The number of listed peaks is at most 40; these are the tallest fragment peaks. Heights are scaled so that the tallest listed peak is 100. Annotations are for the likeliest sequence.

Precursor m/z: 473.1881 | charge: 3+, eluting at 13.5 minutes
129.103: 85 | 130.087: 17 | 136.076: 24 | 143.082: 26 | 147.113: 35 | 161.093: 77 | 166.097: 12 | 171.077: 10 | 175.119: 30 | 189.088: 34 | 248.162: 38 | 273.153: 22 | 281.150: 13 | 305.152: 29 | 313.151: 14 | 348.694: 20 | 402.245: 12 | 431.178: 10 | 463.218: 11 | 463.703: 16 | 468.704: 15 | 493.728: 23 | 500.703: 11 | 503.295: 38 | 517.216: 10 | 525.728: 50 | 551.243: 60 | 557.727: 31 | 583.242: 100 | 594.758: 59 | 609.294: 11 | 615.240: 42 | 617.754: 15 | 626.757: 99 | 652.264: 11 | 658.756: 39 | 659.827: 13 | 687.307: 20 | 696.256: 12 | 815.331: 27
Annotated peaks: y1 175.119, y4 609.294, y4++ 305.152, y7++ 500.703, y8++ 557.727, y9++ 615.240, y10++ 658.756, b2 189.088, y4-CH4SO++ 273.153, y7-CH4SO++ 468.704, y8-CH4SO++ 525.728, y9-CH4SO++ 583.242, y10-CH4SO++ 626.757, b2-H2O 171.077, a2 161.093
Top hit: TSDNM(ox)EDM(ox)RMR
Confidence: uncertain
Runners-up: TSDNM(ox)EDMRM(ox)R (uncertain)
Organism: Dicentrarchus labrax; Measured neutral mass: 1416.542 Da

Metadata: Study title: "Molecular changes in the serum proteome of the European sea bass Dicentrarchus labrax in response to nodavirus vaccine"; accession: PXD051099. Organism of origin: Dicentrarchus labrax. Peptides were generated by digestion with trypsin. Analysis was carried out on Orbitrap Exploris 480.